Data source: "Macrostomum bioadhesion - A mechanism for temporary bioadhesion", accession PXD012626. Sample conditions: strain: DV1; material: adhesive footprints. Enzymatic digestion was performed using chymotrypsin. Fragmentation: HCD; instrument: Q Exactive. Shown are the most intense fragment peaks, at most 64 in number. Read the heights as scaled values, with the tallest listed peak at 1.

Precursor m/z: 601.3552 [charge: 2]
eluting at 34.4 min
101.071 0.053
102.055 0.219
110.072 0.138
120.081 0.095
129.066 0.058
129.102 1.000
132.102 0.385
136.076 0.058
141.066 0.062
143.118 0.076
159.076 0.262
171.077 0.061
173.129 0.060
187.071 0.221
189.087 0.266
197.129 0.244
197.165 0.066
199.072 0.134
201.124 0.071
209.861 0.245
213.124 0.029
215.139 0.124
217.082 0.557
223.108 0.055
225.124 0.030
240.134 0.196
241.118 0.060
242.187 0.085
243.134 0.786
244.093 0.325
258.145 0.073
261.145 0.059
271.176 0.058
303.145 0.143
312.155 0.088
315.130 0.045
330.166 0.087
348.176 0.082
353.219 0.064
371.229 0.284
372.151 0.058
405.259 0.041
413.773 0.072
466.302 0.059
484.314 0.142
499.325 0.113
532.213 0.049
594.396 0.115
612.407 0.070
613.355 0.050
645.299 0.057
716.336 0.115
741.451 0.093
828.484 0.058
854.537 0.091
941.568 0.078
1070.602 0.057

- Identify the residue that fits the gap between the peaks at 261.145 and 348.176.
  The separation is 87.031, consistent with serine (S) at residue mass 87.032.

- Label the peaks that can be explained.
  102.055 (imm(E)), 132.102 (y1), 240.134 (b2-H2O), 241.118 (b2-NH3), 243.134 (y2-H2O), 258.145 (b2), 261.145 (y2), 330.166 (y3-H2O), 348.176 (y3), 353.219 (b3-H2O), 371.229 (b3), 484.314 (int(EIKI)), 499.325 (b4), 594.396 (b5-H2O), 612.407 (b5), 741.451 (b6), 854.537 (b7), 941.568 (b8), 1070.602 (b9)

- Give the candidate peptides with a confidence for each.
  KEIKIEISEL [99%]

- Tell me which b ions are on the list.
  b2, b3, b4, b5, b6, b7, b8 and b9.

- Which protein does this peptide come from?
  Keratin, type II cytoskeletal 2 epidermal (KRT2, P35908, Homo sapiens), residues 390 to 399.

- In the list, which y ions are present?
  y1, y2 and y3.

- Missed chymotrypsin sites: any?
  Count: 0.